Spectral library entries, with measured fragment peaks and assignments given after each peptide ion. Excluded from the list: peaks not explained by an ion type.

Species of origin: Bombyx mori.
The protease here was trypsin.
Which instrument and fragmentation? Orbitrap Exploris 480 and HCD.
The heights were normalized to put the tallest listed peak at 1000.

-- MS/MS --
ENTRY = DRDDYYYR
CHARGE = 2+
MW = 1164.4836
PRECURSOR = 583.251
Mass|Intensity|annotation
136.076|1000|imm. Y
158.093|179|y1-NH3+
175.119|891|y1+
255.108|161|b2-NH3+
272.134|77|b2+
321.157|190|y2-NH3+
338.182|131|y2+
387.162|138|b3+
501.250|129|y3+
502.189|358|b4+
517.223|152|y7-NH3++
525.737|880|y7++
664.310|516|y4+
665.250|219|b5+
779.336|212|y5+
800.321|147|a6+
828.319|319|b6+
894.365|341|y6+
963.386|157|a7+
991.382|135|b7+
Posterior probability: 99%

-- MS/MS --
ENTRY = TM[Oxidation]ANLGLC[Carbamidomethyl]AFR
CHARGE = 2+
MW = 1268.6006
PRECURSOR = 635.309
Mass|Intensity|annotation
158.092|134|y1-NH3+
175.119|814|y1+
185.092|335|b2-CH4SO+
249.091|444|b2+
362.183|202|y6++
553.257|197|y4+
666.341|141|y5+
723.363|894|y6+
836.449|370|y7+
950.489|418|y8+
1021.531|1000|y9+
Posterior probability: 99%

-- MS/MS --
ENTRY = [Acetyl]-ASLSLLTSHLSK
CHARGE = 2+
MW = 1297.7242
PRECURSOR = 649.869
Mass|Intensity|annotation
147.113|141|y1+
173.129|434|int SL-CO
183.077|102|b2-H2O+
199.181|41|int LL-CO
201.087|433|b2+
201.124|227|int SL
215.140|51|int LT
225.099|61|int SH
227.176|39|int LL
234.145|207|y2+
251.150|90|int HL
270.146|285|int SLS-H2O
286.177|186|a3+
288.156|151|int SLS
296.161|392|b3-H2O+
314.172|406|b3+
326.145|108|int TSH
338.183|95|int SHL
347.230|165|y3+
383.193|802|b4-H2O+
393.231|40|y7++
401.204|295|b4+
439.231|174|int LTSH
484.288|227|y4+
493.289|71|y9++
496.277|268|b5-H2O+
571.322|281|y5+
654.361|56|y6-H2O+
672.370|604|y6+
767.443|65|y7-H2O+
785.453|800|y7+
880.525|47|y8-H2O+
898.540|469|y8+
967.557|126|y9-H2O+
985.570|1000|y9+
1098.649|77|y10+
1185.689|42|y11+
Posterior probability: 99%

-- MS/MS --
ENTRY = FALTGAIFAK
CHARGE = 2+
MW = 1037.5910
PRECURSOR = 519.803
Mass|Intensity|annotation
120.081|1000|imm. F
129.103|94|y1-H2O+
130.087|73|y1-NH3+
147.113|161|y1+
157.134|33|int AL-CO
185.128|18|int AL
187.145|46|int LT-CO
191.118|434|a2+
215.141|49|int LT
218.150|80|y2+
219.113|395|b2+
230.115|48|int TGA
242.151|40|int GAI
261.160|21|int IF
332.200|29|b3+
343.199|90|int ALTG
365.220|181|y3+
389.220|20|int GAIF
472.254|24|b5-H2O+
478.304|49|y4+
490.269|35|b5+
533.307|17|a6+
543.294|21|b6-H2O+
549.338|24|y5+
561.308|37|b6+
606.363|179|y6+
656.381|16|b7-H2O+
707.411|286|y7+
802.484|21|y8-H2O+
820.495|193|y8+
891.535|91|y9+
Posterior probability: 99%

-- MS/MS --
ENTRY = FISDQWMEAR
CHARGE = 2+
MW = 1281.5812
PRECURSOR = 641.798
Mass|Intensity|annotation
159.092|89|imm. W
175.119|214|y1+
233.166|712|a2+
246.156|134|y2+
261.160|125|b2+
331.125|56|int SDQ
375.201|57|y3+
506.240|115|y4+
692.323|166|y5+
803.350|80|y6-NH3+
820.381|261|y6+
935.405|154|y7+
1004.430|50|y8-H2O+
1022.440|1000|y8+
1135.539|79|y9+
Posterior probability: 99%

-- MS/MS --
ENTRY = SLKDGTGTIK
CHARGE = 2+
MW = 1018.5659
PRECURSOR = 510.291
Mass|Intensity|annotation
129.103|1000|y1-H2O+
130.087|185|y1-NH3+
131.081|35|int GT-CO
147.113|324|y1+
159.077|33|int GT
173.129|800|a2+
201.124|104|b2+
242.187|46|y2-H2O+
244.131|28|int KD
260.197|70|y2+
361.244|20|y3+
401.230|30|y8-H2O++
401.720|121|y8-NH3++
410.234|312|y8++
418.270|46|y4+
444.247|53|b4+
466.775|49|y9++
501.291|49|precursor-H2O++
501.781|33|precursor-NH3++
558.331|21|y6-H2O+
576.337|217|y6+
673.355|123|y7-H2O+
691.364|595|y7+
742.376|46|b8-H2O+
760.385|52|b8+
801.452|59|y8-H2O+
819.461|463|y8+
Posterior probability: 99%